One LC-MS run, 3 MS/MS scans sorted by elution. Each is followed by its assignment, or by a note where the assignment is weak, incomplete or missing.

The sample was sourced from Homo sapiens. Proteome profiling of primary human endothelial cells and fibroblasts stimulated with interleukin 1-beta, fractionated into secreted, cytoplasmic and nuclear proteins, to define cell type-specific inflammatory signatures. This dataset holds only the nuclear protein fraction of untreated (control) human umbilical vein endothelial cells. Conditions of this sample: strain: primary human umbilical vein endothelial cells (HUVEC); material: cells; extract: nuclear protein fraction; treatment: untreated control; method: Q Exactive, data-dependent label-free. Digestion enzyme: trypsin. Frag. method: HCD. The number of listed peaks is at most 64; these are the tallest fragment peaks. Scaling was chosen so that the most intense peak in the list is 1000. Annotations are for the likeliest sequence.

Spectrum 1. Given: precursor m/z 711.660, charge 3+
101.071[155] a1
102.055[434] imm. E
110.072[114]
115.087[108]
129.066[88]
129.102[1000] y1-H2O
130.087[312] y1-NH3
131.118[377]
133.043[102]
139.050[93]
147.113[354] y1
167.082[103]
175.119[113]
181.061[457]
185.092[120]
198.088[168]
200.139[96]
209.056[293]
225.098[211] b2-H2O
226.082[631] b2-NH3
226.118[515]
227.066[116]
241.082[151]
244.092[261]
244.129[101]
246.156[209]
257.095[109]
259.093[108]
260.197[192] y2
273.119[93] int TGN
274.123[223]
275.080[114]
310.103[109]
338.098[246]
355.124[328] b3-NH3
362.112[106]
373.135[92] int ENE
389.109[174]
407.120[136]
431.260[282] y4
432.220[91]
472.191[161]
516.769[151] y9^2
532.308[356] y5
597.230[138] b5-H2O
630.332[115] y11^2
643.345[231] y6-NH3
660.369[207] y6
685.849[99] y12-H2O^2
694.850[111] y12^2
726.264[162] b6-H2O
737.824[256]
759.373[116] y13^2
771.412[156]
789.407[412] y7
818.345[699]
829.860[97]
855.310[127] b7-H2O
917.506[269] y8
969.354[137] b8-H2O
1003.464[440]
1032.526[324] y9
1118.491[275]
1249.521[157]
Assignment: QNENEEENLDKEQTGNLK via the M+1 peak, 0.55; QN[Deamidated]ENEEENLDKEQTGNLK, 0.20; Q[Deamidated]NENEEENLDKEQTGNLK, 0.15

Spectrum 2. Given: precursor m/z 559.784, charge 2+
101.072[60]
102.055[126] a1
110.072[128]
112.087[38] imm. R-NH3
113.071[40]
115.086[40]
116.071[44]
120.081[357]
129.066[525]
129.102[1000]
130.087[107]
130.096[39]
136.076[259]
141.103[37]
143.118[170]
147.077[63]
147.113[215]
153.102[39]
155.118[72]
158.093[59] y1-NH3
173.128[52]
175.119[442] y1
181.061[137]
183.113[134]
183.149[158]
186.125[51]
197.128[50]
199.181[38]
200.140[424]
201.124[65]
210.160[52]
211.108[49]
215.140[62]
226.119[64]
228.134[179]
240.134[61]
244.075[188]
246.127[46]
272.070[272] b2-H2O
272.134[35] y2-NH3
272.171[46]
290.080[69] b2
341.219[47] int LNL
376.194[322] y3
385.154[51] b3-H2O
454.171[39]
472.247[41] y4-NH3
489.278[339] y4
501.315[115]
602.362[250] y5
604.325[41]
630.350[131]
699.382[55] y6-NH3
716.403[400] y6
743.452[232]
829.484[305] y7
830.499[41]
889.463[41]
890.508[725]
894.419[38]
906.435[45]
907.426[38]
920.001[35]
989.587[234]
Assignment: EC[Carbamidomethyl]LNLLSNR, 0.90

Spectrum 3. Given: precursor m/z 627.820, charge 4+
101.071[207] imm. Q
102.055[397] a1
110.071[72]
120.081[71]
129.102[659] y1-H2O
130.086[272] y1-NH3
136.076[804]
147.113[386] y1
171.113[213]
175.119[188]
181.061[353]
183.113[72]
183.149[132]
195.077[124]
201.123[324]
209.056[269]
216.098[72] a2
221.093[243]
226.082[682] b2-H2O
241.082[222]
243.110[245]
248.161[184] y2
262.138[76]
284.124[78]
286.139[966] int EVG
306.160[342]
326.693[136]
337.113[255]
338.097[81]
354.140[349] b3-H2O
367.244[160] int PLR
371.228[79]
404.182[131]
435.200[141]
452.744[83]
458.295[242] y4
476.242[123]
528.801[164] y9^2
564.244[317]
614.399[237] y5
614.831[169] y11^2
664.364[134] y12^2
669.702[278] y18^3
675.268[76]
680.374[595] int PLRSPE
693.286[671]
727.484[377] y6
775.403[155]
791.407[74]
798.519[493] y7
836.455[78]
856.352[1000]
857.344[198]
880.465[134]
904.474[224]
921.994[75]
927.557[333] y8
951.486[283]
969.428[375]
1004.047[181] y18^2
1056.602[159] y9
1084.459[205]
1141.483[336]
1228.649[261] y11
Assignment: ENQEPLRSPEVGDEEALRPLTK via the M+1 peak, 0.45; ENQ[Deamidated]EPLRSPEVGDEEALRPLTK, 0.40
Deamidation and a 13C precursor both add about 1 Da.